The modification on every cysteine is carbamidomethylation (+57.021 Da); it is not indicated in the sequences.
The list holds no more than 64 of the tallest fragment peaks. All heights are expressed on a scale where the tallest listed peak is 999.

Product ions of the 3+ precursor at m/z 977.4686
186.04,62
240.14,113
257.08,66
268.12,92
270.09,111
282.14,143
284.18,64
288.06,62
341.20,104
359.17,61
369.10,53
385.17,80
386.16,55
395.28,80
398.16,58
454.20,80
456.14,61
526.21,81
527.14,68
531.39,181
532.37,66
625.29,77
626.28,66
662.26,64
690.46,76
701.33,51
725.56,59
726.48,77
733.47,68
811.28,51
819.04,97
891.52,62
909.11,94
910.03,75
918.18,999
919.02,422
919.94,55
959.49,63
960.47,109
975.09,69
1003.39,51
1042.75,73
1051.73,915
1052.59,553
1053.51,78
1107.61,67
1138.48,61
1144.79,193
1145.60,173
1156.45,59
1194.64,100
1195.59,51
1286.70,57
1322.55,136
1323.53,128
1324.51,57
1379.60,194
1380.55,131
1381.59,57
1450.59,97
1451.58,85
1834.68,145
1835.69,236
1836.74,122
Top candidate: GTEAGQVGEPGIPTGEAGPSCSSASDK[+8.0142]LPR[+10.0083] (prob. 0.99)
Monoisotopic mass: 2929.3842 Da
Error: -0.1 ppm
Backbone bonds with an ion: 16 of 29
Protein match: Protein phosphatase 1G (PPM1G, O15355)
Location: 221-250
Order not shown by the fragments: G1-E3, G5-V7, G8-E9, G11-I12, P13-T14, G15-E16, P19-S20, C21-S22, S23-A24, S25-D26, P29-R30
Labelled peaks:
  270.09 b3-H2O
  282.14 y2
  288.06 b3
  341.20 b4-H2O
  359.17 b4
  395.28 y3
  398.16 b5-H2O
  526.21 b6-H2O
  531.39 y4
  532.37 y4 iso1
  625.29 b7-H2O
  690.46 y13²⁺
  701.33 y21³⁺
  733.47 y6
  811.28 b9-H2O
  819.04 y16²⁺
  891.52 y8
  909.11 y18-H2O²⁺
  918.18 y18²⁺
  960.47 y9-H2O
  1003.39 y20²⁺
  1051.73 y21²⁺
  1138.48 y10
  1144.79 y23²⁺
  1286.70 y26²⁺
  1322.55 y12
  1323.53 y12 iso1
  1379.60 y13
  1380.55 y13 iso1
  1450.59 y14
  1451.58 y14 iso1
  1834.68 y18

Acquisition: This sample is of Homo sapiens origin. Measurements were performed with Orbitrap Fusion as the instrument. The fragment scans are low resolution (about ±0.5 m/z).